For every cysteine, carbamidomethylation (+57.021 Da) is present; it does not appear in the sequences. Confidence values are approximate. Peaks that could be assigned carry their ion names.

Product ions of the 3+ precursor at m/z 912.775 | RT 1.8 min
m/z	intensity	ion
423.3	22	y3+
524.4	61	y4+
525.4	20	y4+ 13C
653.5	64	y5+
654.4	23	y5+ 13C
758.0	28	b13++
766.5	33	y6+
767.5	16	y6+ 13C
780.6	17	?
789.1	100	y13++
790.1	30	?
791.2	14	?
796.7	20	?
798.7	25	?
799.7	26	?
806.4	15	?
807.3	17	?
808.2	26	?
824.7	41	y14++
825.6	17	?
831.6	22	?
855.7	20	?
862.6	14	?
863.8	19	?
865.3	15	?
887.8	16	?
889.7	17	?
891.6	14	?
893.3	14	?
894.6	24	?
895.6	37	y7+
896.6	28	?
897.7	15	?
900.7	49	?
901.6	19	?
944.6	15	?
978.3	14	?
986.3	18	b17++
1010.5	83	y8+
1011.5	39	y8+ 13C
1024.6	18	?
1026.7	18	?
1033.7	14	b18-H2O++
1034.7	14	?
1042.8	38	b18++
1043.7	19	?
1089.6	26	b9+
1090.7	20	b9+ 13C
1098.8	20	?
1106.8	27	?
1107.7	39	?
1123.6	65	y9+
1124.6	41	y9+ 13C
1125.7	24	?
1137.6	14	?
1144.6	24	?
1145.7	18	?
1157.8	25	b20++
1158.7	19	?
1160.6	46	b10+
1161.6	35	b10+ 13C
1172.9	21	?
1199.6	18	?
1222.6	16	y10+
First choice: AH(ox)YVLM(ox)NVEAPQEVIDELETTFR
Assignment confidence: tentative, 60%

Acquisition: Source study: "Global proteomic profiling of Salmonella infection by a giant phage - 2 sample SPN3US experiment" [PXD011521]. Protease for the digest: trypsin. Recorded on LTQ Orbitrap Velos. Low-resolution MS/MS; allow 0.5 m/z on fragment masses.